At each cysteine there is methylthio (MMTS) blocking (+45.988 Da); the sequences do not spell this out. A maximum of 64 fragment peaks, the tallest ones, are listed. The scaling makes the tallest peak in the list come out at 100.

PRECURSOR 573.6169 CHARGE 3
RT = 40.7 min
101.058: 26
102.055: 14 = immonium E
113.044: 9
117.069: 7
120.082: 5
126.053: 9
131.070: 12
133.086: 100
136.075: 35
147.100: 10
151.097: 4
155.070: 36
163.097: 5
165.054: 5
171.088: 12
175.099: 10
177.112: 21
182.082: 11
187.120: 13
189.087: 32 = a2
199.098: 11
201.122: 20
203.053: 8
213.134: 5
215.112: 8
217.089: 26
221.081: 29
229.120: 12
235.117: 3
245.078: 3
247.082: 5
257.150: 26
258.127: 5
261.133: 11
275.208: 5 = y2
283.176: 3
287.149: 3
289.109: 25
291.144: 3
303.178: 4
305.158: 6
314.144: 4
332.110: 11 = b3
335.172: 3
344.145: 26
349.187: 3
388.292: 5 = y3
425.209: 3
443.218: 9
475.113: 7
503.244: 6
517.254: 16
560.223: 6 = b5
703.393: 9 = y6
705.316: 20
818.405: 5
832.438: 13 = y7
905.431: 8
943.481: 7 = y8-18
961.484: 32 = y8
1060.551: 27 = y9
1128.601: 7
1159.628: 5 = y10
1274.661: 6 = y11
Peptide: SEDLDVVEEEADLKK - firm, 99%
PTMs: none
Molecular formula: C72H119N17O31
Monoisotopic mass: 1717.8258 Da
Mass error: +1.8 ppm
Share of listed intensity explained: 21%
Bond coverage: 9 of 14

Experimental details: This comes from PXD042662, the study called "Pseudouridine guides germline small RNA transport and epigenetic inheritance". Organism(s): Arabidopsis thaliana. The study asks whether pseudouridine marks inherited germline small RNAs in Arabidopsis and mouse. This proteomics part immunoprecipitates GFP-tagged NHP2, a cofactor of the pseudouridine synthase DKC1, from Arabidopsis plants and compares it with control immunoprecipitations from wild-type Col-0 plants to find interacting proteins such as Argonautes. enzyme=trypsin. Data were collected on Orbitrap Exploris 480.